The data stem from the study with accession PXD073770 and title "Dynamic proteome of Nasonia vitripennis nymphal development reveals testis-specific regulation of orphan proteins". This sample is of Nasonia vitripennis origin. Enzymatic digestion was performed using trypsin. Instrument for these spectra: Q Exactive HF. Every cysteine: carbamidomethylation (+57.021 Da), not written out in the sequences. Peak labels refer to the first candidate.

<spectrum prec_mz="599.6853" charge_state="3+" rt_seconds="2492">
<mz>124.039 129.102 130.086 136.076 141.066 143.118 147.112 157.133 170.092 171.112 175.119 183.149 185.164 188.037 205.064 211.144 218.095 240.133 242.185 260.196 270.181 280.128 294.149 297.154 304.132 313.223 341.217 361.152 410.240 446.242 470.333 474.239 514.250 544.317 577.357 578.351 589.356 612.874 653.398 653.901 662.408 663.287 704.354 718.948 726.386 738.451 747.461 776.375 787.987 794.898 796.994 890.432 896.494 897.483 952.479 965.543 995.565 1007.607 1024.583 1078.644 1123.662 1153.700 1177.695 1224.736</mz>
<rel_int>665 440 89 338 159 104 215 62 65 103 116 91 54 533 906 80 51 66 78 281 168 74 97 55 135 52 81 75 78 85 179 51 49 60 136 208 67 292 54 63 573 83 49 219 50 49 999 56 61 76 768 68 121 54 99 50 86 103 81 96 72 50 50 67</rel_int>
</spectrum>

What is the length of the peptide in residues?
18 residues.

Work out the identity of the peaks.
y1-H2O+ = 129.102, y1-NH3+ = 130.086, b2-CH4SO+ = 141.066, internal GI-CO = 143.118, y1+ = 147.112, internal GI = 171.112, internal PI-CO = 183.149, b2+ = 205.064, internal PI = 211.144, b3-CH4SO+ = 240.133, y2-H2O+ = 242.185, y2+ = 260.196, internal VGI = 270.181, b4-CH4SO+ = 297.154, b3+ = 304.132, internal GIVA = 341.217, b4+ = 361.152, b5-CH4SO+ = 410.240, a5+ = 446.242, y4+ = 470.333, b5+ = 474.239, y11++ = 577.357, precursor-CH4SO+++ = 578.351, y12++ = 612.874, y13-H2O++ = 653.398, y13-H2O++ 13C = 653.901, y13++ = 662.408, y14++ = 718.948, y15-H2O++ = 738.451, y15++ = 747.461, y16-H2O++ = 787.987, y16++ = 796.994, y11+ = 1153.700, y12+ = 1224.736

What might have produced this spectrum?
1. GM[Oxidation]VGIVAGGGRIDKPILK (99%)

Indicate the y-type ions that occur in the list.
y1, y2, y4, y11, y12, y13, y14, y15 and y16.

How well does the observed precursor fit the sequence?
The expected m/z is 599.6854, making the error -0.1 ppm.

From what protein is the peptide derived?
Large ribosomal subunit protein uL2 (100118050, K7IWL3), residues 164 to 181.